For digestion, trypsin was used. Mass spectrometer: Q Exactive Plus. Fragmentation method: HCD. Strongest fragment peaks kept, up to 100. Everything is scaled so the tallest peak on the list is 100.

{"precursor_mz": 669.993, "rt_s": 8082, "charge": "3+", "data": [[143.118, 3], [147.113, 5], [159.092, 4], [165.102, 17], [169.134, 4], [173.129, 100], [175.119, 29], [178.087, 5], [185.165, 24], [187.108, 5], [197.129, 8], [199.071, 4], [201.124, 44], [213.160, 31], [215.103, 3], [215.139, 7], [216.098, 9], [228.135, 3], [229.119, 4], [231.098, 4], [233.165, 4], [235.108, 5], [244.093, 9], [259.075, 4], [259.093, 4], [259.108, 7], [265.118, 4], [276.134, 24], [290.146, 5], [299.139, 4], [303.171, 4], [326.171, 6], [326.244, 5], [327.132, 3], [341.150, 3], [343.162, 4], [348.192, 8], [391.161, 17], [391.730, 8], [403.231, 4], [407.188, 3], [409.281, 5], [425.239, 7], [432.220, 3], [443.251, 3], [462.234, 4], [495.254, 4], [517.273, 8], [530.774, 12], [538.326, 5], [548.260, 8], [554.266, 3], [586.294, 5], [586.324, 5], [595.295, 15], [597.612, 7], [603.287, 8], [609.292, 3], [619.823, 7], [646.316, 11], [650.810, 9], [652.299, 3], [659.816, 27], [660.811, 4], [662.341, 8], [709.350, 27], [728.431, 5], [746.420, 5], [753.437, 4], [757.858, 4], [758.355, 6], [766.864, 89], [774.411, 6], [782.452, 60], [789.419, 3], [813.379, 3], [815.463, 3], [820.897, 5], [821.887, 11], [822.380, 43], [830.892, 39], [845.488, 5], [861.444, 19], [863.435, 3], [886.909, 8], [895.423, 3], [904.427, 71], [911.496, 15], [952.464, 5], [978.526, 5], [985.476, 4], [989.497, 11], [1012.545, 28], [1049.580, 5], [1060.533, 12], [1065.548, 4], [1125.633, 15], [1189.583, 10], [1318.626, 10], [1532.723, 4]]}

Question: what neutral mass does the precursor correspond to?
Neutral mass: 2006.957 Da; formula: (m/z − 1.00728) × 3.

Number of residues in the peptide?
Its length is 17 residues.

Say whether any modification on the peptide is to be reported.
No.

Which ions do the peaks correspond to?
* 175.119 = y1
* 290.146 = y2
* 403.231 = y3
* 517.273 = y4
* 646.316 = y5
* 774.411 = y6
* 861.444 = y7
* 989.497 = y8
* 495.254 = y8^2
* 1060.533 = y9
* 530.774 = y9^2
* 1189.583 = y10
* 595.295 = y10^2
* 1318.626 = y11
* 659.816 = y11^2
* 709.350 = y12^2
* 1532.723 = y13
* 766.864 = y13^2
* 830.892 = y14^2
* 554.266 = y14^3
* 904.427 = y15^2
* 603.287 = y15^3
* 201.124 = b2
* 348.192 = b3
* 586.294 = y10-H2O^2
* 650.810 = y11-H2O^2
* 757.858 = y13-H2O^2
* 758.355 = y13-NH3^2
* 821.887 = y14-H2O^2
* 822.380 = y14-NH3^2
* 895.423 = y15-H2O^2
* 952.464 = y16-NH3^2
* 173.129 = a2
* 187.108 = internal DV-CO
* 215.103 = internal DV
* 216.098 = internal QS
* 228.135 = internal NI
* 229.119 = internal VE
* 231.098 = internal EE-CO
* 244.093 = internal QD
* 259.093 = internal EE
* 276.134 = internal FQ
* 343.162 = internal QDV
* 391.161 = internal FQD

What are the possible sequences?
SLFQDVEEAQSKENIDR (high)